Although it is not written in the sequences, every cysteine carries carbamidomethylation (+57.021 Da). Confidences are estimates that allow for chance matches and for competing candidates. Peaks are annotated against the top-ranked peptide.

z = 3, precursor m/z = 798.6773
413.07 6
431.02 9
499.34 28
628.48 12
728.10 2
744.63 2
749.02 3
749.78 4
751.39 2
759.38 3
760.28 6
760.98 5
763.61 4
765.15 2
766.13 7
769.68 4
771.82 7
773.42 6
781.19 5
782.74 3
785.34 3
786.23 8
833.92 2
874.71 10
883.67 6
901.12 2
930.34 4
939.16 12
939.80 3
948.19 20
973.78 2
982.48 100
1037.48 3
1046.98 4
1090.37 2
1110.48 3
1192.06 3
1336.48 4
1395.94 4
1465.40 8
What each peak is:
499.34: y4
628.48: y5 +E
833.92: y13^2
982.48: y16^2 +PAE
431.02: b4
1110.48: b19^2
874.71: b15-18^2
939.16: b16-18^2
948.19: b17-98^2
1037.48: b18-18^2
Suggested sequence: [Acetyl]-ATSEPAES[Phospho]DAEWEQLEPVQR [90%]
PTMs: acetylation on the N-terminus and phosphorylation on S8 | Elemental formula: C98H149N26O42P | Theoretical neutral mass: 2393.0060 Da | Matched intensity: 62% | Protein: Zinc finger protein 37 (Zfp37, Q6P3Z4) | Protein positions: 2-21 | Stretches of unproven order: A1-E4, P5-E7, S8-L15, P17-Q19

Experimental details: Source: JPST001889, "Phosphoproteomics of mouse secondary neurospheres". The sample was obtained from Mus musculus. Sample details: material: secondary neurospheres (neural stem cells). Peptides were generated by digestion with trypsin. Tandem mass spectra were obtained on LTQ Orbitrap. Fragment tolerance: 0.5 m/z.